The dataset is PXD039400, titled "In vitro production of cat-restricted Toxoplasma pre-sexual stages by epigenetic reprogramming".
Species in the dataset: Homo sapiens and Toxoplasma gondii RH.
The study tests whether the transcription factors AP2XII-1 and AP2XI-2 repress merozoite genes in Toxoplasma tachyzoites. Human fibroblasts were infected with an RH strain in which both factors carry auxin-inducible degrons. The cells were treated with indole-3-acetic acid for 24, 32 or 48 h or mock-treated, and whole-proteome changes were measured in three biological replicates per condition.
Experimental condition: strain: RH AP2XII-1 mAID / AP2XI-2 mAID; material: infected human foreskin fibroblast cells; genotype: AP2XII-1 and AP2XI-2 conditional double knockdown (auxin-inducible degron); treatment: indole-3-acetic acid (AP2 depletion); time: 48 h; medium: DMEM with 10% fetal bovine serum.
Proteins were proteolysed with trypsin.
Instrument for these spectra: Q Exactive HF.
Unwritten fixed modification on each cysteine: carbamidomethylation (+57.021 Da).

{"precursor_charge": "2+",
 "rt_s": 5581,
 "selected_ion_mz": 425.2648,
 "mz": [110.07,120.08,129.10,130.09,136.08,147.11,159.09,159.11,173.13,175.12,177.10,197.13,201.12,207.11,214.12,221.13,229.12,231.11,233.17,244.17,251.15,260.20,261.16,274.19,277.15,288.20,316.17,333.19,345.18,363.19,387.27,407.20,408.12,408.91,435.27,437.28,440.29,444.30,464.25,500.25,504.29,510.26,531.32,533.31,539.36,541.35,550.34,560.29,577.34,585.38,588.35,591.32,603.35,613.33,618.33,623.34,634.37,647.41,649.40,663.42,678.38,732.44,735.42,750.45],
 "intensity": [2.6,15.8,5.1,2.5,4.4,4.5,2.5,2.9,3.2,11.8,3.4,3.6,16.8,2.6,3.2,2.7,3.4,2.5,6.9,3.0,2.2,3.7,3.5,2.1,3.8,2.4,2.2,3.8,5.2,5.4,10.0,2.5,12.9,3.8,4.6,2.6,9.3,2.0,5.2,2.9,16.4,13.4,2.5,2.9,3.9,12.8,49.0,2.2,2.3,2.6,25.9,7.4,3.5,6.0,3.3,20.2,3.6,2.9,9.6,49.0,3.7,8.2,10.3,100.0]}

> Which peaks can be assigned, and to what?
{"175.12": "y1", "274.19": "y2", "387.27": "y3", "550.34": "y4", "663.42": "y5", "750.45": "y6", "533.31": "y4-NH3", "732.44": "y6-H2O", "159.11": "a2", "173.13": "int(SL-CO)", "201.12": "int(SL)", "277.15": "int(LY)", "136.08": "imm. Y"}

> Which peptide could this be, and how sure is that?
VSLYLVR
Estimated confidence: very strong, 99%

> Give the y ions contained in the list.
y1, y2, y3, y4, y5 and y6.